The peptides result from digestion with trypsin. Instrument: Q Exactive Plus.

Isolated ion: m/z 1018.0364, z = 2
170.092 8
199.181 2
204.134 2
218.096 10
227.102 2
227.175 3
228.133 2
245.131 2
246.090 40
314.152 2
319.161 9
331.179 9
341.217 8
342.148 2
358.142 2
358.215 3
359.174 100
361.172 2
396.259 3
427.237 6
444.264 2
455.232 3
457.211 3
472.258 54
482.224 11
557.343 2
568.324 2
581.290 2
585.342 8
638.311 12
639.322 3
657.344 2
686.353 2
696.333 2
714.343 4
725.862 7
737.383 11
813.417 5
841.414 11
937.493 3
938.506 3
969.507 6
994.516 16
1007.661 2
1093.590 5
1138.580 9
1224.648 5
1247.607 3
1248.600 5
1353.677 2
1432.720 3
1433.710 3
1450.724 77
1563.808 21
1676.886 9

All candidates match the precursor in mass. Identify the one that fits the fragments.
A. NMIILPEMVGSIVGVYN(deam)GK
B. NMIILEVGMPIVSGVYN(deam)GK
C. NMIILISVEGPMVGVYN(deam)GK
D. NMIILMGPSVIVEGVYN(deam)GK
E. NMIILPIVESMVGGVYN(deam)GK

Selected: A, NMIILPEMVGSIVGVYN(deam)GK.

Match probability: 99%
Ions assigned: int. II-CO (199.181), y2+ (204.134), a2+ (218.096), int. PE (227.102), int. II (227.175), int. MI (245.131), b2+ (246.090), y3+ (319.161), a3+ (331.179), b3-NH3+ (342.148), int. PEM (358.142), int. MII (358.215), b3+ (359.174), a4+ (444.264), b4-NH3+ (455.232), int. PEMV (457.211), b4+ (472.258), y4+ (482.224), a5+ (557.343), y5+ (581.290), b5+ (585.342), y6+ (638.311), y14++ (725.862), y7+ (737.383), y9+ (937.493), y10+ (994.516), y11+ (1093.590), y13+ (1353.677), y14-H2O+ (1432.720), y14+ (1450.724), y15+ (1563.808), y16+ (1676.886)